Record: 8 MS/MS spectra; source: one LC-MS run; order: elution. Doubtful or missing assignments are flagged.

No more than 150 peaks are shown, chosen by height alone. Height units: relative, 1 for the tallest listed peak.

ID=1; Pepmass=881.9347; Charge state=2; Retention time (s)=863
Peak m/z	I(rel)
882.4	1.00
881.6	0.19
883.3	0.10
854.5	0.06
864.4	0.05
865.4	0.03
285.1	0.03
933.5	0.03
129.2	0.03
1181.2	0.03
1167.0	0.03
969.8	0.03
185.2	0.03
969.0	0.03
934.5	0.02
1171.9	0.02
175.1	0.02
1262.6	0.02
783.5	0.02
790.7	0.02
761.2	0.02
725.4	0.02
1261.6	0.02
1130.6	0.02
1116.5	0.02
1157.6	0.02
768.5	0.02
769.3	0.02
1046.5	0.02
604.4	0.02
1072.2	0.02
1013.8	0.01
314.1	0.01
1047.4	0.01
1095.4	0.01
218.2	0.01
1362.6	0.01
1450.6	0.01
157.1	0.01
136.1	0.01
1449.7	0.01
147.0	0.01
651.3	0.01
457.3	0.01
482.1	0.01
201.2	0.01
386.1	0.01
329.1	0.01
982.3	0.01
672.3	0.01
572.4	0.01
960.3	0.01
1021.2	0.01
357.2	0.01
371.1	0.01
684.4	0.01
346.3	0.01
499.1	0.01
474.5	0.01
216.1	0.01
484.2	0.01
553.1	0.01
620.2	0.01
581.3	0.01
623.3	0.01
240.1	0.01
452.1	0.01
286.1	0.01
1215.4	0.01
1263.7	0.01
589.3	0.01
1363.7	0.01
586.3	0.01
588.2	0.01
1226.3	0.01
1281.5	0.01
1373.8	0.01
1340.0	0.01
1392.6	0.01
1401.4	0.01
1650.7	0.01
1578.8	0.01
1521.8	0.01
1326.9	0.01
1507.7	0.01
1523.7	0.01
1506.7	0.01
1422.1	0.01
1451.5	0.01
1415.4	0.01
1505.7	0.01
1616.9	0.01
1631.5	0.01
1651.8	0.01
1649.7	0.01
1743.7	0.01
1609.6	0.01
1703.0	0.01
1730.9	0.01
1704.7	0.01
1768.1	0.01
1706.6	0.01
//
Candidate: IAESTSQLAEEEEKAK
Confidence: highly likely
Matched peaks: 129.2 is y1-H2O | 147.0 is y1 | 157.1 is a2 | 185.2 is b2 | 201.2 is y2-NH3 | 218.2 is y2 | 314.1 is b3 | 329.1 is y3-NH3 | 346.3 is y3 | 457.3 is y4-H2O | 484.2 is b5-H2O | 586.3 is y5-H2O | 589.3 is b6 | 604.4 is y5 | 725.4 is y13^2 | 933.5 is y8 | 1046.5 is y9 | 1047.4 is y9 iso1 | 1157.6 is y10-NH3 | 1261.6 is y11 | 1362.6 is y12 | 1363.7 is y12 iso1 | 1449.7 is y13 | 1578.8 is y14 | 1616.9 is b15 | 1649.7 is y15

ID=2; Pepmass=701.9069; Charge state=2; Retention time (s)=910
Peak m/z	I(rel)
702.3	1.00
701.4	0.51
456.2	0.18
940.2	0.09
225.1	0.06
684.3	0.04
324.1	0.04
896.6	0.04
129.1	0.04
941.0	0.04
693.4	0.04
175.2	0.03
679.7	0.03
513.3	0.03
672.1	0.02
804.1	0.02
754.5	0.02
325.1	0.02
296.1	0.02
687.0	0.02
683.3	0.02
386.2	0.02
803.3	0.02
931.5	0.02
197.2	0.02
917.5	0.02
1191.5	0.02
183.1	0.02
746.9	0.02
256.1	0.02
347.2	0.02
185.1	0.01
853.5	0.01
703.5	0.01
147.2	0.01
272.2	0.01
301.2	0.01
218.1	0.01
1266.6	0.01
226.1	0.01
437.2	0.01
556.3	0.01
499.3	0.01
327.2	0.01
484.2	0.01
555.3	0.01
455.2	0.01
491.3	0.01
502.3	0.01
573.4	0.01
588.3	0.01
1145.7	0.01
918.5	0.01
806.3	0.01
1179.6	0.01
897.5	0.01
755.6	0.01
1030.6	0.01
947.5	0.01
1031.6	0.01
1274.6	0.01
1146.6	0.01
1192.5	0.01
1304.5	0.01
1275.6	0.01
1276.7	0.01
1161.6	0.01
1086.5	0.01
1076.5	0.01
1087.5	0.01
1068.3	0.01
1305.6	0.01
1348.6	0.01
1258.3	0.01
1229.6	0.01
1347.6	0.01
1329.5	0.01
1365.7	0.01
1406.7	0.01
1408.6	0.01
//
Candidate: KEDLYIKPIQR
Confidence: about even
Could also be: KEDLYLKPIQR (about even)
Matched peaks (best match): 175.2 is y1 | 513.3 is y4 | 573.4 is y9^2 | 754.5 is y6 | 755.6 is y6 iso1 | 917.5 is y7 | 918.5 is y7 iso1 | 1030.6 is y8 | 1031.6 is y8 iso1 | 1145.7 is y9 | 1146.6 is y9 iso1 | 1274.6 is y10 | 1275.6 is y10 iso1

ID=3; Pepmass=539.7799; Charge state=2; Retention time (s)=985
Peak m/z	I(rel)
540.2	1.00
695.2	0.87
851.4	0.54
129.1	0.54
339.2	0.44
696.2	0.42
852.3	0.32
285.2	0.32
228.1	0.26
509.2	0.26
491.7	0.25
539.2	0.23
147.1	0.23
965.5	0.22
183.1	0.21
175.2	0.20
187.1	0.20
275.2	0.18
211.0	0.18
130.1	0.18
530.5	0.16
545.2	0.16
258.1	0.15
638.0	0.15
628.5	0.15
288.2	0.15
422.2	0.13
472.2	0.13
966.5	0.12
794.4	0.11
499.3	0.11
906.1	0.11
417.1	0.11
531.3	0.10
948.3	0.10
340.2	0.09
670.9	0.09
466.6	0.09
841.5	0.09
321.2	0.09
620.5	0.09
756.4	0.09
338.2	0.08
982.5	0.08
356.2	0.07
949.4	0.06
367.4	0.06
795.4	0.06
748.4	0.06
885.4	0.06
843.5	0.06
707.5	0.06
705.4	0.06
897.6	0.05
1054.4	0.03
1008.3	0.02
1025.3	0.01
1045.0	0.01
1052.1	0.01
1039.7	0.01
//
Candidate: LNGVGESFQK
Confidence: almost certain
Matched peaks: 129.1 is y1-H2O | 147.1 is y1 | 211.0 is b2-NH3 | 228.1 is b2 | 258.1 is y2-NH3 | 275.2 is y2 | 285.2 is b3 | 339.2 is y6-H2O^2 | 356.2 is a4 | 367.4 is b4-NH3 | 422.2 is y3 | 509.2 is y4 | 695.2 is y6 | 696.2 is y6 iso1 | 794.4 is y7 | 795.4 is y7 iso1 | 851.4 is y8 | 852.3 is y8 iso1 | 965.5 is y9 | 966.5 is y9 iso1

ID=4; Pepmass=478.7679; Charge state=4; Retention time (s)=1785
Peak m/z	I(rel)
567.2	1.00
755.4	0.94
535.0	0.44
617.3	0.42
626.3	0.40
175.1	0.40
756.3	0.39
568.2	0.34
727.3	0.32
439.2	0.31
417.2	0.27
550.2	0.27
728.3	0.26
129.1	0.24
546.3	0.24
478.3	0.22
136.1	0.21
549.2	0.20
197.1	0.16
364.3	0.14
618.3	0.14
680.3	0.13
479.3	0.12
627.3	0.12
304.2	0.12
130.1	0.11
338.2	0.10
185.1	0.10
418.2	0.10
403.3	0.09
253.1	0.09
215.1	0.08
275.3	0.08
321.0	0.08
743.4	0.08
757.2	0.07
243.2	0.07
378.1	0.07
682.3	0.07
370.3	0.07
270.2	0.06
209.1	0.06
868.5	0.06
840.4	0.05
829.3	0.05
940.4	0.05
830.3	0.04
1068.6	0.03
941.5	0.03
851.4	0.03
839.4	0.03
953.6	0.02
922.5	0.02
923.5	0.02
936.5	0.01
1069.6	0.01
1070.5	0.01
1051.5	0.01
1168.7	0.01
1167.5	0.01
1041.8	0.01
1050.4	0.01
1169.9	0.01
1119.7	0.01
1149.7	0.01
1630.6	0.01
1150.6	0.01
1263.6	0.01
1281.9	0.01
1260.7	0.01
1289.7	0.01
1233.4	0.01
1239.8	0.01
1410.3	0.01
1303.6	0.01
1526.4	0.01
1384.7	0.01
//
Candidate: KTGQKPVLTDVQAELER
Confidence: almost certain
Matched peaks: 175.1 is y1 | 209.1 is y3^2 | 270.2 is b3-NH3 | 304.2 is y2 | 370.3 is b7^2 | 417.2 is y3 | 418.2 is y3 iso1 | 535.0 is b10^2 | 546.3 is y4 | 617.3 is y5 | 618.3 is y5 iso1 | 727.3 is y6-H2O | 953.6 is b9 | 1068.6 is b10 | 1069.6 is b10 iso1

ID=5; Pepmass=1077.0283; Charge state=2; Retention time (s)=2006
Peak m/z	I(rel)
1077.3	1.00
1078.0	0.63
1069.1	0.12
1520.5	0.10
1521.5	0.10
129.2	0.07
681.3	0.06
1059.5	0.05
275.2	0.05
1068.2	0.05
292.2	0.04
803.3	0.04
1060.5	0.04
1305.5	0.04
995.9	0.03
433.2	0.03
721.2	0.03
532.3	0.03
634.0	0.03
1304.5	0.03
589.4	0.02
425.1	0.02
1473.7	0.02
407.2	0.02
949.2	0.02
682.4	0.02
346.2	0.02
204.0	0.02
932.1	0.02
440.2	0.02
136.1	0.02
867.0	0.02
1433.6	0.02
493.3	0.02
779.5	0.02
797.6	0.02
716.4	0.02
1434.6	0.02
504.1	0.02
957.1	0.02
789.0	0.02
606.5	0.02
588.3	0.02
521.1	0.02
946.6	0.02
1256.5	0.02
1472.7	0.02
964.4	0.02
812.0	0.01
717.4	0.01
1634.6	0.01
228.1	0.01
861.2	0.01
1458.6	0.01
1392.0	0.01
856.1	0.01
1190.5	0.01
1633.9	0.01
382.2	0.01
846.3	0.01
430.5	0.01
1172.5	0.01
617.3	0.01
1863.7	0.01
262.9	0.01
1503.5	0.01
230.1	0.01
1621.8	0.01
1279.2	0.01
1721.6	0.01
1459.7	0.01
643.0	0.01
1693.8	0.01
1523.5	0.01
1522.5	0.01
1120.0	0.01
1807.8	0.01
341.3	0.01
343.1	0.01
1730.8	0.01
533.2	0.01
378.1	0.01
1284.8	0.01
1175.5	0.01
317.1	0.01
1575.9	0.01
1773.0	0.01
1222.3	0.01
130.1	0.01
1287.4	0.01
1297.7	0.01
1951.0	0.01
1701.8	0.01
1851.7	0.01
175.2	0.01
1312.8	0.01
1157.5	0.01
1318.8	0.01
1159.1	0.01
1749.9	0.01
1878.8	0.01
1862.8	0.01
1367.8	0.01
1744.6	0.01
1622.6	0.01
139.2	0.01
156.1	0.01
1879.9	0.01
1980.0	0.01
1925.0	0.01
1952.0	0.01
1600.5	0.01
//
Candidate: GPARPSDGATSSSLSSYVSAAGK
Confidence: almost certain
Matched peaks: 136.1 is imm Y | 204.0 is y2 | 275.2 is y3 | 346.2 is y4 | 382.2 is b4 | 433.2 is y5 | 532.3 is y6 | 533.2 is y6 iso1 | 643.0 is b14^2 | 681.3 is b7 | 682.4 is b7 iso1 | 721.2 is b8-NH3 | 1068.2 is precursor-H2O^2 | 1458.6 is b16 | 1459.7 is b16 iso1 | 1472.7 is y16 | 1621.8 is b17 | 1807.8 is b19 | 1878.8 is b20 | 1879.9 is b20 iso1

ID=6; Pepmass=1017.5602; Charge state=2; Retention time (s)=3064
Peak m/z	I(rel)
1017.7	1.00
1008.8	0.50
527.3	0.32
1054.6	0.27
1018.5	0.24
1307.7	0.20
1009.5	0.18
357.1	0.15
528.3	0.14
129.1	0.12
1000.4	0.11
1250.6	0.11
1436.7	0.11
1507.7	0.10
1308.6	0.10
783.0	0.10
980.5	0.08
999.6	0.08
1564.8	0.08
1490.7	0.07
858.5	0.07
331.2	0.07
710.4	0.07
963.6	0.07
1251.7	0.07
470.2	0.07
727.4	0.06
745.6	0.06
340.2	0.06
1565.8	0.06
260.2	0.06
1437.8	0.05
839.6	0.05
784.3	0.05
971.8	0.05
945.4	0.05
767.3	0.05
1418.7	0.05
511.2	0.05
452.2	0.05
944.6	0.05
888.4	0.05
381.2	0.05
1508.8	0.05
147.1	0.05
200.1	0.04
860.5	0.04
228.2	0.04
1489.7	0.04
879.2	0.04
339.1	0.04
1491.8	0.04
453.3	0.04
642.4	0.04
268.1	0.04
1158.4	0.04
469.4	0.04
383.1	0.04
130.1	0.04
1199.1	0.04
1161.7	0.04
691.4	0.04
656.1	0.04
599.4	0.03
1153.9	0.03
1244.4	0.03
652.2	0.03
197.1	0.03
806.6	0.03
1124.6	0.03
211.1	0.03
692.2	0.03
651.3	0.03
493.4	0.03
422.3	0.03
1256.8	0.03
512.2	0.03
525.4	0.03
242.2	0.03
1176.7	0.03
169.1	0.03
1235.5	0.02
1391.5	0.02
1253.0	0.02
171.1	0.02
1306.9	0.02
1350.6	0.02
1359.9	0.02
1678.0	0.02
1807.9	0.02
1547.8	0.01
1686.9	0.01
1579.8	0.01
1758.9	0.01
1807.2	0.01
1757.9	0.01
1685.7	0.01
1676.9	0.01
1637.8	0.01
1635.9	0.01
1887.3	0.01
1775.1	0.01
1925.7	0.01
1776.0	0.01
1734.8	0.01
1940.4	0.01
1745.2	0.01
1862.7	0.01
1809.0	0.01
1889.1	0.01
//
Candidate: QVEIKEGPVPVSEDPVAIK
Confidence: almost certain
Matched peaks: 129.1 is y1-H2O | 147.1 is y1 | 200.1 is a2 | 211.1 is b2-NH3 | 228.2 is b2 | 242.2 is y2-H2O | 260.2 is y2 | 331.2 is y3 | 339.1 is b3-H2O | 340.2 is b3-NH3 | 357.1 is b3 | 452.2 is b4-H2O | 470.2 is b4 | 527.3 is y5 | 528.3 is y5 iso1 | 642.4 is y6 | 710.4 is b6-NH3 | 727.4 is b6 | 767.3 is b7-NH3 | 783.0 is y15^2 | 784.3 is b7 | 839.6 is y16^2 | 858.5 is y8 | 980.5 is b9 | 1008.8 is precursor-H2O^2 | 1009.5 is precursor-NH3^2 | 1054.6 is y10 | 1176.7 is b11 | 1250.6 is y12 | 1251.7 is y12 iso1 | 1307.7 is y13 | 1308.6 is y13 iso1 | 1418.7 is y14-H2O | 1436.7 is y14 | 1437.8 is y14 iso1 | 1489.7 is b14-H2O | 1490.7 is b14-NH3 | 1491.8 is b14-NH3 iso1 | 1507.7 is b14 | 1508.8 is b14 iso1 | 1547.8 is y15-NH3 | 1564.8 is y15 | 1565.8 is y15 iso1 | 1678.0 is y16 | 1686.9 is b16-NH3 | 1757.9 is b17-NH3 | 1758.9 is b17-NH3 iso1

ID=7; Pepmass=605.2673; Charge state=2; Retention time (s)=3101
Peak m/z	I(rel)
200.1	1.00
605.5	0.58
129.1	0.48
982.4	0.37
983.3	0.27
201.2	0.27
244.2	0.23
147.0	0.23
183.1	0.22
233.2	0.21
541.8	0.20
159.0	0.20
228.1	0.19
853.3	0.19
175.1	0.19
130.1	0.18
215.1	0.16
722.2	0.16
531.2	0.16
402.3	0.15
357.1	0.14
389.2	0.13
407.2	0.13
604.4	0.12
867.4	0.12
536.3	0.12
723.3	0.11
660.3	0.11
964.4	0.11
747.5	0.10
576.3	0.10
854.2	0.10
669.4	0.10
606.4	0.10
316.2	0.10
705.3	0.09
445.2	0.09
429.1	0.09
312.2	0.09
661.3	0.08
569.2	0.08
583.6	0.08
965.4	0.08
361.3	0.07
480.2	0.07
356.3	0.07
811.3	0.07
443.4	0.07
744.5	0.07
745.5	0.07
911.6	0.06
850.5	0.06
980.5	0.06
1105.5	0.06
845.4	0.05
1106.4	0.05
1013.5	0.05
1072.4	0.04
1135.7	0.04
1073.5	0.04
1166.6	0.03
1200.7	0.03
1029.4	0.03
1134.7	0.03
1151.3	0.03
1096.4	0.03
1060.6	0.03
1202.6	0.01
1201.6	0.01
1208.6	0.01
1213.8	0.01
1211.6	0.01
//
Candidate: NIEMWEEMK
Confidence: almost certain
Matched peaks: 129.1 is y1-H2O | 147.0 is y1 | 159.0 is imm W | 200.1 is a2 | 228.1 is b2 | 357.1 is b3 | 389.2 is y3-H2O | 407.2 is y3 | 536.3 is y4 | 705.3 is y5-NH3 | 722.2 is y5 | 853.3 is y6 | 854.2 is y6 iso1 | 964.4 is y7-H2O | 982.4 is y7 | 983.3 is y7 iso1

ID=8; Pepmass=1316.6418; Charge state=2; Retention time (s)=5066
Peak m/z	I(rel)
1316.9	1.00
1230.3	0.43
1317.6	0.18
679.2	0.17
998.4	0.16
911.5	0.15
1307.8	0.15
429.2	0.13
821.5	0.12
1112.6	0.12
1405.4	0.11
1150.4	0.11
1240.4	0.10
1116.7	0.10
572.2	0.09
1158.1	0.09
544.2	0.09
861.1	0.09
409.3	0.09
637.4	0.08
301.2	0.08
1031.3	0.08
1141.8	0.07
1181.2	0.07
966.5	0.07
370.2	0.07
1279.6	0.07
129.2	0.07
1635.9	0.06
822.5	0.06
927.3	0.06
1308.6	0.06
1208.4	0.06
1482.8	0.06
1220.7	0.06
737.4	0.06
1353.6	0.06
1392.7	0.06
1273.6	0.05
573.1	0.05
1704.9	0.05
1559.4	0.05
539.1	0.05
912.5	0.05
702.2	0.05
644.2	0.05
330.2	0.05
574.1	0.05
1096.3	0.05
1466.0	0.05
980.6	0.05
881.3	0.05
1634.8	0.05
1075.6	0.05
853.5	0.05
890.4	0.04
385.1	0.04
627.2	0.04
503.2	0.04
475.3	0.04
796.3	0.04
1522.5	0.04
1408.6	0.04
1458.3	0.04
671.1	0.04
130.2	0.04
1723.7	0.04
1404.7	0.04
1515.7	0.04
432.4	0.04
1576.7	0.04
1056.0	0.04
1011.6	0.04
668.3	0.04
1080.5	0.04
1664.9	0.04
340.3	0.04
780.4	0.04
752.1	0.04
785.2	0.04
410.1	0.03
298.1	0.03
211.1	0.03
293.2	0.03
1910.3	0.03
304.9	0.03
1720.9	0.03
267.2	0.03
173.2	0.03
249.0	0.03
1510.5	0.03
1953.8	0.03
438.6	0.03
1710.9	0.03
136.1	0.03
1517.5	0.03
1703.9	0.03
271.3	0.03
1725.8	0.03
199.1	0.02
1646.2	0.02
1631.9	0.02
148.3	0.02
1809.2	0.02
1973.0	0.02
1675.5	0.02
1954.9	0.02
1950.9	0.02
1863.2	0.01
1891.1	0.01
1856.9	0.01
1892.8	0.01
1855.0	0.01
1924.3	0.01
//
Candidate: YHQHLTEQLELELSPLEYMMK
Confidence: almost certain
Matched peaks: 129.2 is y1-H2O | 301.2 is b2 | 409.3 is y3 | 429.2 is b3 | 572.2 is y4 | 679.2 is b5 | 780.4 is b6 | 796.3 is y6-H2O | 881.3 is a7 | 911.5 is y7 | 912.5 is y7 iso1 | 966.5 is b16^2 | 998.4 is y8 | 1112.6 is b18^2 | 1150.4 is b9 | 1240.4 is y10 | 1279.6 is b10 | 1307.8 is precursor-H2O^2 | 1353.6 is y11 | 1392.7 is b11 | 1482.8 is y12 | 1634.8 is b13 | 1703.9 is b14-H2O | 1723.7 is y14 | 1953.8 is y16 | 1954.9 is y16 iso1

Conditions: Sample source (organism): Xenopus laevis. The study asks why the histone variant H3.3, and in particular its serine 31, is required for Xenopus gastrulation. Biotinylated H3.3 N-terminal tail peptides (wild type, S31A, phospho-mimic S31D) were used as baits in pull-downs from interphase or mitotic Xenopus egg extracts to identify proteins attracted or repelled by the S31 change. Sample conditions: material: egg extract; extract: biotinylated H3.3 N-terminal tail peptide pull-down, streptavidin beads. The enzyme used for digestion was trypsin. Mass spectrometer: Orbitrap Fusion. Fragmentation method: HCD. Expect fragment mass errors of up to 0.5 m/z.